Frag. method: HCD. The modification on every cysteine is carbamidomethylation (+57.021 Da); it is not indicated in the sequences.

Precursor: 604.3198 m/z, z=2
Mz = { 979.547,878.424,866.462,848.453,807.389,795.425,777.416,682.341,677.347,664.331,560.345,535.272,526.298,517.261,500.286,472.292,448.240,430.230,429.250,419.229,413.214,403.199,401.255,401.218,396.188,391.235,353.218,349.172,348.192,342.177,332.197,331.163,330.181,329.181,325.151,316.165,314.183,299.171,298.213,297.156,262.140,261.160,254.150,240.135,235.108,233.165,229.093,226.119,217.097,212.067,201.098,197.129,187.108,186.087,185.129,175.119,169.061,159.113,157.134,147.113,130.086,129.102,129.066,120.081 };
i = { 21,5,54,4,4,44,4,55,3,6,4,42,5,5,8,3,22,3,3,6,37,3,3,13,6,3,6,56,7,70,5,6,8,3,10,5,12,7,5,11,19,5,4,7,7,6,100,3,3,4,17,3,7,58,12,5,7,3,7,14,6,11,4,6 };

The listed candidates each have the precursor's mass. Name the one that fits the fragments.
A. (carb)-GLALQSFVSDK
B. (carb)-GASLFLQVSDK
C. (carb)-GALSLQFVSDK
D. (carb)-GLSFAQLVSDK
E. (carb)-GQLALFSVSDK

(carb)-GQLALFSVSDK, candidate E. In terms of matched b and y ions, the counts are 6 for A, 4 for B, 4 for C, 4 for D and 13 for E.

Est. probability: 99%
Annotated peaks:
m/z 120.081: immonium F
m/z 129.102: y1-H2O
m/z 130.086: y1-NH3
m/z 147.113: y1
m/z 157.134: int(LA-CO)
m/z 159.113: int(SV-CO)
m/z 185.129: int(LA)
m/z 187.108: int(SV)
m/z 201.098: a2
m/z 212.067: b2-NH3
m/z 217.097: int(FS-H2O)
m/z 229.093: b2
m/z 233.165: int(LF-CO)
m/z 235.108: int(FS)
m/z 261.160: int(LF)
m/z 262.140: y2
m/z 298.213: int(LAL)
m/z 314.183: a3
m/z 325.151: b3-NH3
m/z 330.181: int(LFS-H2O)
m/z 331.163: y3-H2O
m/z 332.197: int(ALF)
m/z 342.177: b3
m/z 348.192: int(LFS)
m/z 349.172: y3
m/z 396.188: b4-NH3
m/z 413.214: b4
m/z 419.229: int(ALFS)
m/z 430.230: y4-H2O
m/z 448.240: y4
m/z 517.261: y5-H2O
m/z 526.298: b5
m/z 535.272: y5
m/z 664.331: y6-H2O
m/z 682.341: y6
m/z 777.416: y7-H2O
m/z 795.425: y7
m/z 848.453: y8-H2O
m/z 866.462: y8
m/z 979.547: y9